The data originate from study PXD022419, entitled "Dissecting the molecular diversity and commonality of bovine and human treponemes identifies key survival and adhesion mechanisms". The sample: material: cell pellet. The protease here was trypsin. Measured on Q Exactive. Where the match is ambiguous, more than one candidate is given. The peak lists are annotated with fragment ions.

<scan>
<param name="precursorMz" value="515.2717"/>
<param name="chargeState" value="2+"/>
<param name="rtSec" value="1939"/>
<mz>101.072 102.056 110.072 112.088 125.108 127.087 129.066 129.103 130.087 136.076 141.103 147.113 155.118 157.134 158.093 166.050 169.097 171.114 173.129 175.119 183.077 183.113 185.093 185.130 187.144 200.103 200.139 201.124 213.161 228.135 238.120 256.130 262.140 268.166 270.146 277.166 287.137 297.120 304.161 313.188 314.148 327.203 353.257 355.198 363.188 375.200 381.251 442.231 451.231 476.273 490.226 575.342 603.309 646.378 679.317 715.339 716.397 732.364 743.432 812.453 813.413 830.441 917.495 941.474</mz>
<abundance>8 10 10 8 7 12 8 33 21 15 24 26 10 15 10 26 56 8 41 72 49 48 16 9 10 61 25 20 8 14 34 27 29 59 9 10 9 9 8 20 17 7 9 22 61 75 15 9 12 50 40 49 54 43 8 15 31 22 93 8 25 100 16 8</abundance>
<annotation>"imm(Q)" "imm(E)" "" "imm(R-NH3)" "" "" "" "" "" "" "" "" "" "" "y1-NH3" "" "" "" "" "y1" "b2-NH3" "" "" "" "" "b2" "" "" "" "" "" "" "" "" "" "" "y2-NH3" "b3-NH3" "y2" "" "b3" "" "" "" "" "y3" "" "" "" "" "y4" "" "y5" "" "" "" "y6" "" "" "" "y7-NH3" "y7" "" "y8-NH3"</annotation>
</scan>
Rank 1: AQNLLDAER
Posterior probability: 99%
Mods: none | Calculated monoisotopic mass: 1028.5251 Da | Precursor error: +3.7 ppm | Bond coverage: 7 of 8 | Protein match: WecB/TagA/CpsF family glycosyl transferase (HMPREF9195_00597, A0AA87NUQ0) | Order not fixed by the main ion series: A1-Q2